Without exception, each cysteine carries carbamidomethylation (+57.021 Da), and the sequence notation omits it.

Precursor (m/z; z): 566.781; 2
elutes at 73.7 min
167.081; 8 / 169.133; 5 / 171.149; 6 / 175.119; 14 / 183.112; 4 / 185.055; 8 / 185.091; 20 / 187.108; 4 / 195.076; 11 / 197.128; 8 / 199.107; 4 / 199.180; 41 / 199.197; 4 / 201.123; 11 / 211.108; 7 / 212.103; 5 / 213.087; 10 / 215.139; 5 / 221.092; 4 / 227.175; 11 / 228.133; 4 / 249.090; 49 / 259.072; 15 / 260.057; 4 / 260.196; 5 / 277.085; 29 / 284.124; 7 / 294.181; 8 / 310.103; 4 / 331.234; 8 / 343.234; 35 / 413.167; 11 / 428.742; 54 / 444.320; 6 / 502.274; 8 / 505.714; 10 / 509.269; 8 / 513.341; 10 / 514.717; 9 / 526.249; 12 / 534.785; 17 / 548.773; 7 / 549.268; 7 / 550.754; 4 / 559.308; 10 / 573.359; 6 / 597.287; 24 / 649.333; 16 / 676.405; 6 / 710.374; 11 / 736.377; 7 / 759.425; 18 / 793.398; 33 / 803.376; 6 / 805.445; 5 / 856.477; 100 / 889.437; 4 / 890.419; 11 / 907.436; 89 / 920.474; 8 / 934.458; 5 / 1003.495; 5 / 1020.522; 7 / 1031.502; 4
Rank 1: M[+15.9949]EPGEEIAIK
Conf.: 99%
Lower-ranked matches: none
PTMs: oxidation on M1
Chemical formula: C48H81N11O18S
Calculated monoisotopic mass: 1131.5482 Da
Bonds covered: 6 of 9
Stretches of unproven order: M1-E2, G4-E5, I9-K10
Fragment ions:
167.081; 8 "unknown" / 169.133; 5 "unknown" / 171.149; 6 "unknown" / 175.119; 14 "unknown" / 183.112; 4 "unknown" / 185.055; 8 "unknown" / 185.091; 20 "unknown" / 187.108; 4 "unknown" / 195.076; 11 "unknown" / 197.128; 8 "unknown" / 199.107; 4 "unknown" / 199.180; 41 "unknown" / 199.197; 4 "unknown" / 201.123; 11 "unknown" / 211.108; 7 "unknown" / 212.103; 5 "unknown" / 213.087; 10 "b2-CH4SO" / 215.139; 5 "unknown" / 221.092; 4 "unknown" / 227.175; 11 "unknown" / 228.133; 4 "unknown" / 249.090; 49 "a2" / 259.072; 15 "b2-H2O" / 260.057; 4 "unknown" / 260.196; 5 "y2" / 277.085; 29 "b2" / 284.124; 7 "int. EPG" / 294.181; 8 "unknown" / 310.103; 4 "unknown" / 331.234; 8 "y3" / 343.234; 35 "unknown" / 413.167; 11 "int. EPGE" / 428.742; 54 "y8++" / 444.320; 6 "y4" / 502.274; 8 "unknown" / 505.714; 10 "unknown" / 509.269; 8 "unknown" / 513.341; 10 "unknown" / 514.717; 9 "unknown" / 526.249; 12 "int. PGEEI" / 534.785; 17 "prec-CH4SO++" / 548.773; 7 "unknown" / 549.268; 7 "unknown" / 550.754; 4 "unknown" / 559.308; 10 "unknown" / 573.359; 6 "y5" / 597.287; 24 "int. PGEEIA" / 649.333; 16 "unknown" / 676.405; 6 "unknown" / 710.374; 11 "unknown" / 736.377; 7 "unknown" / 759.425; 18 "y7" / 793.398; 33 "unknown" / 803.376; 6 "unknown" / 805.445; 5 "unknown" / 856.477; 100 "y8" / 889.437; 4 "unknown" / 890.419; 11 "unknown" / 907.436; 89 "unknown" / 920.474; 8 "unknown" / 934.458; 5 "unknown" / 1003.495; 5 "unknown" / 1020.522; 7 "unknown" / 1031.502; 4 "unknown"
Likely co-fragmented peptide: LLNGSFNNVR/2 at m/z 567.31, with y1 175.119, b2 227.175, y4 502.274, y6 736.377, y7 793.398, y8 907.436, y9 1020.522

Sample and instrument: The sample was obtained from Aquifex aeolicus. Sample conditions: strain: VF5; material: cells; medium: SME mineral medium with thiosulfate under H2/CO2; time: late exponential phase; extract: total protein extract (5% SDS), S-Trap digestion. The protein sample was treated with trypsin for digestion. The spectra come from Q Exactive, and fragmentation was by HCD.